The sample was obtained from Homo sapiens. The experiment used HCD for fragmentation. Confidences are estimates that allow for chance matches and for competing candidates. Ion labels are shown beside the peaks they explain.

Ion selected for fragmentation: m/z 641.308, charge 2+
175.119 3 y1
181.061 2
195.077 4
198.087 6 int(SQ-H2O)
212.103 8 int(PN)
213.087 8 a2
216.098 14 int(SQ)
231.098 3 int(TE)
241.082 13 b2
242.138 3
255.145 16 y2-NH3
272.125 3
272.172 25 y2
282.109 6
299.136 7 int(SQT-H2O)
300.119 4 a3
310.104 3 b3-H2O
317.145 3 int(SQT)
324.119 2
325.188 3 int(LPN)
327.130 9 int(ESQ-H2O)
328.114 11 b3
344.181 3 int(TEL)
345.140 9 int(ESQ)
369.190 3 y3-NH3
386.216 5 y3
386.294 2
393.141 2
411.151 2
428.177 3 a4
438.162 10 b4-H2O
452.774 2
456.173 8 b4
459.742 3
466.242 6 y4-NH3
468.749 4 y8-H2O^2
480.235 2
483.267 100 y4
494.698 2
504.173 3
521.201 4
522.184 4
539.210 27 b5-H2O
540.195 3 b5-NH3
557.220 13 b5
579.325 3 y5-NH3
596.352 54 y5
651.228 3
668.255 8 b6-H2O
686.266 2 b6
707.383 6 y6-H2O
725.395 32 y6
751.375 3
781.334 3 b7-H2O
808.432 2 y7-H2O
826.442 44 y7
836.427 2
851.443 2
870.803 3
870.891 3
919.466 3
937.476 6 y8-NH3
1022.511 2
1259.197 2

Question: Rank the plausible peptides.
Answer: (-17.03)-QESQTELPNPR (almost certain)

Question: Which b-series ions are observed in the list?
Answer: b2, b3, b4, b5 and b6.

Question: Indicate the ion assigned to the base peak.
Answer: m/z 483.267 is identified as y4, representing the last 4 residues (PNPR), charge 1+.

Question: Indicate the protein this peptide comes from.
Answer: Lithostathine-1-beta (REG1B, P48304), residues 23 to 33.